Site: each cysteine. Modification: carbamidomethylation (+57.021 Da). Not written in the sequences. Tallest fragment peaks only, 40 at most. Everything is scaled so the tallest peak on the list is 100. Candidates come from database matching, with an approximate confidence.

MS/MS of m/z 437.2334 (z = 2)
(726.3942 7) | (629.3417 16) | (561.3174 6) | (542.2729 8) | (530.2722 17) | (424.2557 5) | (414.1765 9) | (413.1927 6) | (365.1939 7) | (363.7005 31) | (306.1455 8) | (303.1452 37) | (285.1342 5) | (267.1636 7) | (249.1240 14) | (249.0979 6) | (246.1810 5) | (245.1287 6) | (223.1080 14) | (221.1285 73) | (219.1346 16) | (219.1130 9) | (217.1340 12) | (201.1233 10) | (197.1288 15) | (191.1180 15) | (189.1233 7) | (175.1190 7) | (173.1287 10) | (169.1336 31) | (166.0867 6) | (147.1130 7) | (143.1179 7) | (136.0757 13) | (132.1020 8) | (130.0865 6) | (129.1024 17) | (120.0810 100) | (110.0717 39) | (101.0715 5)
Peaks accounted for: {"y1 +F": 166.0867, "y2 +H": 303.1452, "y4 +VQ": 530.2722, "y5 +V": 629.3417, "y6 +P": 726.3942, "y6++": 363.7005, "b2 +FP": 245.1287, "y2-H2O": 285.1342, "y3-H2O": 413.1927, "y3-NH3": 414.1765, "a2": 217.1340, "int. PV-CO": 169.1336, "int. PV": 197.1288, "int. VQH": 365.1939, "int. PVVQ": 424.2557, "int. PVVQH": 561.3174, "imm(Q)": 101.0715, "imm(H)": 110.0717, "imm(F)": 120.0810}
Proposed sequence: FPVVQHF (prob. 0.99)
Chemical formula: C44H60N10O9
Theoretical neutral mass: 872.4545 Da
Error: -2.5 ppm
Explained intensity: 58%
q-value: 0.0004
Measured neutral mass: 872.452 Da

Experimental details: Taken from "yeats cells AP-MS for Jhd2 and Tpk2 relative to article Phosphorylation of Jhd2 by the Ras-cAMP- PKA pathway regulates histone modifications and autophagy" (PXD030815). This one is from Saccharomyces cerevisiae. Conditions of this sample: material: affinity-purified protein complexes from cell lysate; medium: YPD rich medium; time: grown to OD600 1.0; extract: anti-FLAG or IgG bead affinity purification, on-bead trypsin digest. The peptides result from digestion with trypsin. Spectra were acquired by HCD fragmentation; the instrument was Q Exactive HF.